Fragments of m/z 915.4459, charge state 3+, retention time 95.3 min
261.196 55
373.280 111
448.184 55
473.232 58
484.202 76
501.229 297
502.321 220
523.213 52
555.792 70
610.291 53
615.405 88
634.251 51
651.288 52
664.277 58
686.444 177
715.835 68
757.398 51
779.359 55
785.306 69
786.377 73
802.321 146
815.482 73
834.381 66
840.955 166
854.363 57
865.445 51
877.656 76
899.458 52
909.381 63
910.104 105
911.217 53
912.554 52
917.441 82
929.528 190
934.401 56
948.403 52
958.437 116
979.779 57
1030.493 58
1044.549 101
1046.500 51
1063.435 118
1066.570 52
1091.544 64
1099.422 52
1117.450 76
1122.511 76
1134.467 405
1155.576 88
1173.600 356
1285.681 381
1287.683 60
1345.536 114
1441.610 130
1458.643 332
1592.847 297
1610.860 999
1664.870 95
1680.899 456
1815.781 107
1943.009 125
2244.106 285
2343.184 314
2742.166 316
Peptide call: DATNVGDEGGFAPNILEDNEALELLK
Confidence: firm, 99%
Other possibilities: none found
Theoretical neutral mass: 2743.3188 Da; Mass error: -1.1 ppm; Matched intensity: 60%; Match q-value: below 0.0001; Source protein: phosphopyruvate hydratase (A0MTD2); Residues: 7-32; Residues whose order the peaks leave open: D1-N4, G6-E8, G9-F11, N14-I15, L24-K26
Assignments: 373.280 (y3); 473.232 (a5); 484.202 (b5-NH3); 501.229 (b5); 502.321 (y4); 615.405 (y5); 686.444 (y6); 757.398 (y13^2); 802.321 (b8); 815.482 (y7); 929.528 (y8); 1044.549 (y9); 1063.435 (b11); 1117.450 (b12-NH3); 1134.467 (b12); 1155.576 (y10-H2O); 1173.600 (y10); 1441.610 (b15-NH3); 1458.643 (b15); 1592.847 (y14-H2O); 1610.860 (y14); 1664.870 (y15-NH3); 1815.781 (b18); 1943.009 (y18); 2244.106 (y21); 2343.184 (y22)

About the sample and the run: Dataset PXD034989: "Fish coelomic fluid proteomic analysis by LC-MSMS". The enzyme used for digestion was trypsin. Analysis was carried out on timsTOF Pro.